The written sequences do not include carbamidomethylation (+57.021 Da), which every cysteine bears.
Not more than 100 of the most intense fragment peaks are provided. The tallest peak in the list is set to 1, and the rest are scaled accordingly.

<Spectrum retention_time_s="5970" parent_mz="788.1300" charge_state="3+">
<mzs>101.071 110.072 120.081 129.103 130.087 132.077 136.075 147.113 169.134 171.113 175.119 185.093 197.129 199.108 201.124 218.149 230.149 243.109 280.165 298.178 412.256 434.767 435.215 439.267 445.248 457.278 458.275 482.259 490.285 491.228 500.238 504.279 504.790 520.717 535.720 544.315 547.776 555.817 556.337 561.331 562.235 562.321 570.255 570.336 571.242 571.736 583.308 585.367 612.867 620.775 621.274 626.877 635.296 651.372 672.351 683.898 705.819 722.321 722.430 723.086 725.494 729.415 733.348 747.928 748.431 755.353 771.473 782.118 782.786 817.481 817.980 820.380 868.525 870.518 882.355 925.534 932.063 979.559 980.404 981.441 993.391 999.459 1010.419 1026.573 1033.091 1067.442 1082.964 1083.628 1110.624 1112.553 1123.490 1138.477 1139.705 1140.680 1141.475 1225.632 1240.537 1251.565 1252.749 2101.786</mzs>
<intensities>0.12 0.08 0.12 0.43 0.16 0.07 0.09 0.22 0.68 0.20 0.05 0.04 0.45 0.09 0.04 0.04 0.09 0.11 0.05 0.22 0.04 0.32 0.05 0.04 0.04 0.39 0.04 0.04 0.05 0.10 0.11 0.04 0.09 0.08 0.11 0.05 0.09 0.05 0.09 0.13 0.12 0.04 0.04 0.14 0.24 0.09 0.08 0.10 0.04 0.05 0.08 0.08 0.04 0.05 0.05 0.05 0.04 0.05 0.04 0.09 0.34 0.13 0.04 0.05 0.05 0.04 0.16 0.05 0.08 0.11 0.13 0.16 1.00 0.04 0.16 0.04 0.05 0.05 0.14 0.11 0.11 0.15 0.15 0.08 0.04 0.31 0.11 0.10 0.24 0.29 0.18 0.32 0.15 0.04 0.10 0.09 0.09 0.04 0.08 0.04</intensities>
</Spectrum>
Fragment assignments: 147.113 y1, 218.149 y2, 457.278 y5, 585.367 y6, 771.473 y8, 868.525 y9, 434.767 y9++, 1110.624 y11, 555.817 y11++, 817.481 y16++, 932.063 y18++, 1033.091 y20++, 1083.628 y21++, 197.129 b2, 298.178 b3, 729.415 b7, 925.534 b9, 1026.573 b10, 570.336 b11++, 1252.749 b12, 626.877 b12++, 683.898 b13++, 747.928 b14++, 129.103 y1-H2O, 130.087 y1-NH3, 201.124 y2-NH3, 979.559 y10-NH3, 490.285 y10-NH3++, 280.165 b3-H2O, 482.259 b5-H2O, 583.308 b6-H2O, 504.790 b10-H2O++, 561.331 b11-H2O++, 169.134 a2, 782.118 precursor-H2O+++, 185.093 PS internal, 230.149 TK internal, 243.109 NQ internal, 412.256 PSVK internal, 101.071 Q immonium, 748.431 b14++ iso1, 817.980 y16++ iso1
Candidate peptides: {"PVTTTTKPVTIINQPSVKPAAAK": 0.99}
Theoretical neutral mass: 2361.3631 Da
Backbone bonds with an ion: 15 of 22
Source protein: Collagen alpha-3(VI) chain (COL6A3, P12111)
Location: 2889-2911
Taxon: Homo sapiens
Precursor neutral mass: 2361.368 Da
Order not shown by the fragments: P1-V2, T6-K7, P8-V9, S16-V17, P19-A21

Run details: The sample was sourced from Homo sapiens. Acquired with HCD fragmentation.